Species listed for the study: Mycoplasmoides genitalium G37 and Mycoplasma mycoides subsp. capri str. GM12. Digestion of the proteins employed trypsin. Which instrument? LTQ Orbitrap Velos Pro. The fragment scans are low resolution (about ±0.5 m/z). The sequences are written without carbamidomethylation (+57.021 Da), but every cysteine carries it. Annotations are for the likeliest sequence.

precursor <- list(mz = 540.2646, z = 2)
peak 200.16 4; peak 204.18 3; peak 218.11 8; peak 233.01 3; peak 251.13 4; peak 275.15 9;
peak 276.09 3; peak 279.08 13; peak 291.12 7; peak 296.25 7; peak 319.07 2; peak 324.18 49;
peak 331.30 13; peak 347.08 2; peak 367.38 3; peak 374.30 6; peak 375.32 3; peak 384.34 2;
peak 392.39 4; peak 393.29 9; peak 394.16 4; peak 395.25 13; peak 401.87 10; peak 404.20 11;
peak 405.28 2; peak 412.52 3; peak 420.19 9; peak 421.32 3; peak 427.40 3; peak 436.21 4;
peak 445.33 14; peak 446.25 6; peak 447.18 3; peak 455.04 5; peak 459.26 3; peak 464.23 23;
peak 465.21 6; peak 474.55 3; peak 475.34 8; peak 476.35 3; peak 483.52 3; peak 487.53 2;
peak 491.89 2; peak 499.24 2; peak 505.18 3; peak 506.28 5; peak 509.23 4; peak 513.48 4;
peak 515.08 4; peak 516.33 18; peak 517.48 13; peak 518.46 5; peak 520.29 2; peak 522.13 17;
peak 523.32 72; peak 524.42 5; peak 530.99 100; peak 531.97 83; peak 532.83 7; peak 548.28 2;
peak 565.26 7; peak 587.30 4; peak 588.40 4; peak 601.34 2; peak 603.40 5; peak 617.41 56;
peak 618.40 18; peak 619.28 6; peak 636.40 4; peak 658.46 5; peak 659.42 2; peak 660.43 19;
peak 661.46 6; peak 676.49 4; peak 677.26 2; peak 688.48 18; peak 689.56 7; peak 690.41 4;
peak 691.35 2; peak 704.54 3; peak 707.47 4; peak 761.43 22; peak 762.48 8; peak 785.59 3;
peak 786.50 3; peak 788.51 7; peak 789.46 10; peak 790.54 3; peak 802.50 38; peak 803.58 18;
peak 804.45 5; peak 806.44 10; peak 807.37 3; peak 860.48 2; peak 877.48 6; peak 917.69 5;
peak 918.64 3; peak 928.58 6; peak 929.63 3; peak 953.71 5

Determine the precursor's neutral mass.
It is 1078.515 Da, since (m/z − 1.00728) × 2 gives that value.

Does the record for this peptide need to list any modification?
None to report.

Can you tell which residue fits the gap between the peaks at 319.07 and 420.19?
That is a gap of 101.12, so it matches threonine (T) (residue mass 101.05).

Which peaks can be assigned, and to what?
347.08 [y3]; 404.20 [y4]; 475.34 [y5]; 603.40 [y6]; 660.43 [y7]; 761.43 [y8]; 319.07 [b4]; 420.19 [b5]; 459.26 [b6-H2O]; 587.30 [b7-H2O]; 291.12 [a4]; 530.99 [precursor-H2O++]; 405.28 [y4 M+1]; 421.32 [b5 M+1]; 476.35 [y5 M+1]; 661.46 [y7 M+1]; 762.48 [y8 M+1]

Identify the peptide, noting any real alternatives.
#1 GGGFTGQAGATR 0.99

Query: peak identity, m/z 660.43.
The signal at m/z 660.43 corresponds to y7, namely the last 7 residues (GQAGATR), charge 1+.

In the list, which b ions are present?
b4 and b5.